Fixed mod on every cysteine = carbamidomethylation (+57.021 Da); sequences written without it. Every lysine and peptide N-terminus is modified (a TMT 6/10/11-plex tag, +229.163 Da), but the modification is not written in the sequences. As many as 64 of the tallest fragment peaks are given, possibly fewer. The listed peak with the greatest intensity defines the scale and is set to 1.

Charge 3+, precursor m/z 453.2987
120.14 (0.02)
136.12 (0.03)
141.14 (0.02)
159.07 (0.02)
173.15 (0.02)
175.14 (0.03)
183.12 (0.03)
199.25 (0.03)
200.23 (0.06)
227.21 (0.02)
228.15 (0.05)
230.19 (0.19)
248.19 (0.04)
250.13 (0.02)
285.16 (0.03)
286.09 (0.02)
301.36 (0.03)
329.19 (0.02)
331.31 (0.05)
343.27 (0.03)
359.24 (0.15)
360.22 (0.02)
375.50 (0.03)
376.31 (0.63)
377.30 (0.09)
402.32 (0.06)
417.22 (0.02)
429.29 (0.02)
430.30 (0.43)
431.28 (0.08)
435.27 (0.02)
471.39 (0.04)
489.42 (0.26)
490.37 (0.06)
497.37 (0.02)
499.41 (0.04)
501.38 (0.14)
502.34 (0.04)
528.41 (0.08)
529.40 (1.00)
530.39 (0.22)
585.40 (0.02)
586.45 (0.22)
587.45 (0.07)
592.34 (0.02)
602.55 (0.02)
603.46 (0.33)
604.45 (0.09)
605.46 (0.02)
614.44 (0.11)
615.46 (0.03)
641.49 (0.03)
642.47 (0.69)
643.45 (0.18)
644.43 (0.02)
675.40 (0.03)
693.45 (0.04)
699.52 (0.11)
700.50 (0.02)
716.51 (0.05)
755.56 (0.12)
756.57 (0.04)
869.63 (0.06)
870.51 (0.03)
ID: EAVLLNLK
Assignment confidence: almost certain
Modifications: only the fixed ones
Calculated monoisotopic mass: 1356.8746 Da
Share of listed intensity explained: 82%
Cleavages seen: 7 of 7
Source protein: Large ribosomal subunit protein mL44 (MRPL44, Q9H9J2)
Protein's organism: Homo sapiens
Observed mass: 1356.874 Da
Order not shown by the fragments: none
Peak assignments: 331.31 (a1), 359.24 (b1), 360.22 (b1 M+1), 376.31 (y1), 377.30 (y1 M+1), 402.32 (a2), 430.30 (b2), 431.28 (b2 M+1), 435.27 (b6^2+), 471.39 (y2-H2O), 489.42 (y2), 490.37 (y2 M+1), 501.38 (a3), 529.40 (b3), 530.39 (b3 M+1), 586.45 (y3-NH3), 587.45 (y3-NH3 M+1), 603.46 (y3), 604.45 (y3 M+1), 614.44 (a4), 642.47 (b4), 643.45 (b4 M+1), 699.52 (y4-NH3), 700.50 (y4-NH3 M+1), 716.51 (y4), 755.56 (b5), 756.57 (b5 M+1), 869.63 (b6), 870.51 (b6 M+1)

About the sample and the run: The material is from Homo sapiens. The digest was prepared with trypsin. The fragmentation method was HCD, and the measurements were made on Orbitrap Fusion. Fragments were measured at unit resolution, so match them within 0.5 m/z.